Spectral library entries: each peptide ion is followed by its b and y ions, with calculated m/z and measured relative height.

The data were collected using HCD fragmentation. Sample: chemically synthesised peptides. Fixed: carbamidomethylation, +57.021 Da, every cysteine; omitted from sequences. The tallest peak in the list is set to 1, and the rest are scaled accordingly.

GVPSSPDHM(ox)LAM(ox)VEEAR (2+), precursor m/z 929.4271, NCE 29
157.097(0.02) = b2
175.119(0.05) = y1
246.156(0.13) = y2
254.150(0.02) = b3
341.182(0.01) = b4
375.199(0.04) = y3
428.214(0.05) = b5
504.241(0.04) = y4
603.310(0.03) = y5
609.784(0.07) = y10^2
640.294(0.01) = b7
667.297(0.01) = y11^2
715.824(0.20) = y12^2
750.345(0.07) = y6
759.340(0.10) = y13^2
777.353(0.04) = b8
802.856(0.01) = y14^2
821.382(0.05) = y7
842.371(0.12) = b16^2
851.382(1.00) = y15^2
924.388(0.02) = b9
934.466(0.05) = y8
1037.472(0.02) = b10
1081.502(0.04) = y9
1108.509(0.01) = b11
1218.561(0.04) = y10
1333.588(0.02) = y11
1430.640(0.08) = y12
1517.672(0.01) = y13
1604.704(0.01) = y14
1612.698(0.01) = b15
1701.757(0.01) = y15

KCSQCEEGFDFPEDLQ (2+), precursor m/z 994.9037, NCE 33
147.076(0.91) = y1
260.160(0.33) = y2
289.133(0.07) = b2
375.187(0.07) = y3
504.223(0.08) = b4
504.230(0.08) = y4
601.283(1.00) = y5
621.232(0.08) = b10^2
664.254(0.09) = b5
748.351(0.13) = y6
793.297(0.12) = b6
922.339(0.20) = b7
979.361(0.09) = b8
1126.429(0.13) = b9
1241.456(0.33) = b10
1388.525(0.27) = b11

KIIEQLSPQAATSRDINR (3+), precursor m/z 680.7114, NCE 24
175.119(0.04) = y1
242.186(0.12) = b2
355.270(0.08) = b3
402.246(0.09) = y3
484.313(0.06) = b4
612.372(0.02) = b5
614.823(0.19) = y11^2
658.339(0.39) = y12^2
714.881(0.31) = y13^2
725.456(0.06) = b6
778.911(0.34) = y14^2
812.488(0.04) = b7
819.944(0.06) = b15^2
843.432(0.44) = y15^2
899.974(1.00) = y16^2
956.516(0.35) = y17^2

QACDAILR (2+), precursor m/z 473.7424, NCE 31
175.119(0.46) = y1
200.103(0.13) = b2
288.203(0.56) = y2
360.134(0.03) = b3
374.195(0.13) = y6^2
401.287(0.41) = y3
472.324(0.90) = y4
587.351(1.00) = y5
747.382(0.89) = y6
818.419(0.22) = y7